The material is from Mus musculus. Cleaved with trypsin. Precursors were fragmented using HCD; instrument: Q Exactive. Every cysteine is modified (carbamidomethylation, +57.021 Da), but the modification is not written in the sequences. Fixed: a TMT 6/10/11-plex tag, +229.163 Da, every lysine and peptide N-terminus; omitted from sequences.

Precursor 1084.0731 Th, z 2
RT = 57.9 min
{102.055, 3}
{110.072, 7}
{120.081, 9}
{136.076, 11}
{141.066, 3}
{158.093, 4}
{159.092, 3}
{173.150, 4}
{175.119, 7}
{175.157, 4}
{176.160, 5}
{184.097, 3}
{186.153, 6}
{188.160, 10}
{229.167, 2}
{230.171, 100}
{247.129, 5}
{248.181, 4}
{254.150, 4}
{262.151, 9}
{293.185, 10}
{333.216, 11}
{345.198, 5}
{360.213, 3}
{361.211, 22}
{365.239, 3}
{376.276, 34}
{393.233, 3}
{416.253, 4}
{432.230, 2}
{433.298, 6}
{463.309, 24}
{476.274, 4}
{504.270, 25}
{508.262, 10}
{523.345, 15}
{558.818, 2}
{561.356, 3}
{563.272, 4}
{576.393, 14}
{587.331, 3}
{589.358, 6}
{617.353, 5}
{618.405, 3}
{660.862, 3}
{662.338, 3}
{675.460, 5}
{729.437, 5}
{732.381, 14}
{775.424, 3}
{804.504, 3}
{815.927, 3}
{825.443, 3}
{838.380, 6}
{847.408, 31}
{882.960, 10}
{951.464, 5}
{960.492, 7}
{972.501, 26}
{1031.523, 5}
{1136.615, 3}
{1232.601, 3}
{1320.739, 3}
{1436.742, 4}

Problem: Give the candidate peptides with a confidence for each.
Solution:
* ME[+14.0157]IDDLASNMEVISK (fairly confident)

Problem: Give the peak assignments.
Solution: 102.055 is imm E | 230.171 is whole tag | 333.216 is a1 | 361.211 is b1 | 376.276 is y1 | 463.309 is y2 | 476.274 is a2 | 504.270 is b2 | 576.393 is y3 | 589.358 is a3 | 617.353 is b3 | 675.460 is y4 | 732.381 is b4 | 804.504 is y5 | 847.408 is b5 | 960.492 is b6 | 1031.523 is b7 | 1136.615 is y8 | 1232.601 is b9 | 1320.739 is y10

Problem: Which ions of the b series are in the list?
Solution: b1, b2, b3, b4, b5, b6, b7 and b9.